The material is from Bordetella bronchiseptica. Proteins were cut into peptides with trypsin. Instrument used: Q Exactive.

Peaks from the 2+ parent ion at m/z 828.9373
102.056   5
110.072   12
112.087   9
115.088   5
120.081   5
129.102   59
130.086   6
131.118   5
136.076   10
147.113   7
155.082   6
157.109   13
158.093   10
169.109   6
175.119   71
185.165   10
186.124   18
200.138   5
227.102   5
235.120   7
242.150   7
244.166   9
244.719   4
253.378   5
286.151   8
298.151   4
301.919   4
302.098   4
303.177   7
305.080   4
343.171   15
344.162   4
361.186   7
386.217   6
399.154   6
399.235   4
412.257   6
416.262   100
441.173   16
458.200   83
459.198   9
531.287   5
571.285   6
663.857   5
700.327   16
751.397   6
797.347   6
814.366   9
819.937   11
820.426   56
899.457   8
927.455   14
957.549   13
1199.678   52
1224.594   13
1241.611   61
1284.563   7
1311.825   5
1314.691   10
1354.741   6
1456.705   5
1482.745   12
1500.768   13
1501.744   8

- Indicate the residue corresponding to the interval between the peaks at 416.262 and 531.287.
  The peaks are 115.025 apart, matching aspartate (D) with residue mass 115.027.

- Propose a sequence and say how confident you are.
  RGEDIENLKADLQR (firm, 99%)

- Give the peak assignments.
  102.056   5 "E immonium"
110.072   12 "?"
112.087   9 "R-NH3 immonium"
115.088   5 "?"
120.081   5 "?"
129.102   59 "?"
130.086   6 "?"
131.118   5 "?"
136.076   10 "?"
147.113   7 "?"
155.082   6 "?"
157.109   13 "y1-H2O"
158.093   10 "y1-NH3"
169.109   6 "?"
175.119   71 "y1"
185.165   10 "?"
186.124   18 "?"
200.138   5 "int(KA)"
227.102   5 "?"
235.120   7 "?"
242.150   7 "int(LQ)"
244.166   9 "?"
244.719   4 "?"
253.378   5 "?"
286.151   8 "y2-NH3"
298.151   4 "?"
301.919   4 "?"
302.098   4 "int(GED)"
303.177   7 "y2"
305.080   4 "?"
343.171   15 "b3"
344.162   4 "?"
361.186   7 "?"
386.217   6 "?"
399.154   6 "?"
399.235   4 "y3-NH3"
412.257   6 "?"
416.262   100 "y3"
441.173   16 "b4-NH3"
458.200   83 "b4"
459.198   9 "?"
531.287   5 "y4"
571.285   6 "b5"
663.857   5 "?"
700.327   16 "b6"
751.397   6 "?"
797.347   6 "b7-NH3"
814.366   9 "b7"
819.937   11 "prec-H2O^2+"
820.426   56 "prec-NH3^2+"
899.457   8 "a8"
927.455   14 "b8"
957.549   13 "y8"
1199.678   52 "y10"
1224.594   13 "b11-NH3"
1241.611   61 "b11"
1284.563   7 "?"
1311.825   5 "?"
1314.691   10 "y11"
1354.741   6 "?"
1456.705   5 "?"
1482.745   12 "b13"
1500.768   13 "y13"
1501.744   8 "?"

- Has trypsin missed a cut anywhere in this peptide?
  The missed-cleavage count is 2, with no cut after R1 and K9.